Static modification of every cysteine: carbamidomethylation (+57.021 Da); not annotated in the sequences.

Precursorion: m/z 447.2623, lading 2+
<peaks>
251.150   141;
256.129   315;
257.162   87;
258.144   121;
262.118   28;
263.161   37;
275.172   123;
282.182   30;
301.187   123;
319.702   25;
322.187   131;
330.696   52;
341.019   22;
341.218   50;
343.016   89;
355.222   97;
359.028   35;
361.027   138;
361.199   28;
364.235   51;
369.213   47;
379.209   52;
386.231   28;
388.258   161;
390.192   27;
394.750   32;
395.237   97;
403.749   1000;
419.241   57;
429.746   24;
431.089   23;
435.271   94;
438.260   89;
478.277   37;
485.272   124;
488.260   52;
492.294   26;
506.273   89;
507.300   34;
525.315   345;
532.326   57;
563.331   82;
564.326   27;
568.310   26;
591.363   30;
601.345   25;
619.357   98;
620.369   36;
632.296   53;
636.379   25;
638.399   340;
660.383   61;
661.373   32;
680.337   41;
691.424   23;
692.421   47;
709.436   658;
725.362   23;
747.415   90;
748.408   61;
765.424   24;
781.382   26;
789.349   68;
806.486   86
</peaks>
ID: SPALHLQK (prob. 0.99)
Precursor mass error: -3.4 ppm | Intensity explained: 77% | Cleavages seen: 7 of 7 | Neutral mass: 892.510 Da | Termini: one end was not made by the enzyme | Order not shown by the fragments: none
Marked peaks: 275.172: y2 | 388.258: y3 | 525.315: y4 | 263.161: y4++ | 638.399: y5 | 319.702: y5++ | 709.436: y6 | 355.222: y6++ | 806.486: y7 | 403.749: y7++ | 256.129: b3 | 369.213: b4 | 506.273: b5 | 619.357: b6 | 747.415: b7 | 257.162: y2-H2O | 258.144: y2-NH3 | 395.237: y7-NH3++ | 488.260: b5-H2O | 601.345: b6-H2O | 341.218: a4 | 478.277: a5 | 591.363: a6 | 438.260: parent-H2O++ | 251.150: internal LH | 282.182: internal PAL | 322.187: internal ALH | 364.235: internal LHL | 379.209: internal HLQ | 419.241: internal PALH | 435.271: internal ALHL | 492.294: internal LHLQ | 532.326: internal PALHL | 660.383: internal PALHLQ

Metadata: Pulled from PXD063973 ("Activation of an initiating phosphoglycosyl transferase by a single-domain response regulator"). Sample origin: Myxococcus xanthus DK 1622. Experimental condition: strain: DK1622 background; material: cells. Digest: trypsin. Run on Orbitrap Exploris 480, fragmented with HCD.